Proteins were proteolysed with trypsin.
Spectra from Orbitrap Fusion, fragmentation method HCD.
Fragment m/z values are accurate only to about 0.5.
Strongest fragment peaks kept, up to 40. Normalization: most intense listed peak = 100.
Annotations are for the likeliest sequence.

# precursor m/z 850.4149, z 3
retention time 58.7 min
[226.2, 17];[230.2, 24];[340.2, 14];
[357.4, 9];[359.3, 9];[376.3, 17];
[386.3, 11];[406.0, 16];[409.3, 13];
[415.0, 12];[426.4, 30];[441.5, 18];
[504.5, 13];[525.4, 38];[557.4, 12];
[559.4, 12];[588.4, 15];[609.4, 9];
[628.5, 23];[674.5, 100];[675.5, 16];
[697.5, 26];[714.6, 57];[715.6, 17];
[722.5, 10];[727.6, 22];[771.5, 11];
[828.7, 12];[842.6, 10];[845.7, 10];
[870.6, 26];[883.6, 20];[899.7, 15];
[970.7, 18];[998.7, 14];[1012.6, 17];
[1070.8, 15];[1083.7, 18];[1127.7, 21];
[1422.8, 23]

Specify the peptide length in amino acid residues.
It contains 23 residues.

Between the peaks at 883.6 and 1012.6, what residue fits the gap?
Spacing 129.0 -> glutamate (E), residue mass 129.0.

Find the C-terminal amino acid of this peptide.
Arginine (R).

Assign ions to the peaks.
m/z 426.4: y4
m/z 525.4: y5
m/z 697.5: y7
m/z 883.6: y9
m/z 1012.6: y10
m/z 1083.7: y11
m/z 1422.8: y15
m/z 359.3: b1
m/z 559.4: b3
m/z 674.5: b4
m/z 771.5: b5
m/z 870.6: b6
m/z 998.7: b7
m/z 1127.7: b8
m/z 409.3: y4-NH3
m/z 842.6: a6
m/z 970.7: a7
m/z 675.5: b4 13C

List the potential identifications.
1) [TMT6plex]-ESLDPVQEPGGQAEADGDVPGPR | confident

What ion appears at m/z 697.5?
The annotation at m/z 697.5 is y7, which stands for the last 7 residues (GDVPGPR), charge 1+.

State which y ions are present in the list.
y4, y5, y7, y9, y10, y11 and y15.

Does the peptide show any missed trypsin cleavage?
Count: 0.

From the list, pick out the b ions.
b1, b3, b4, b5, b6, b7 and b8.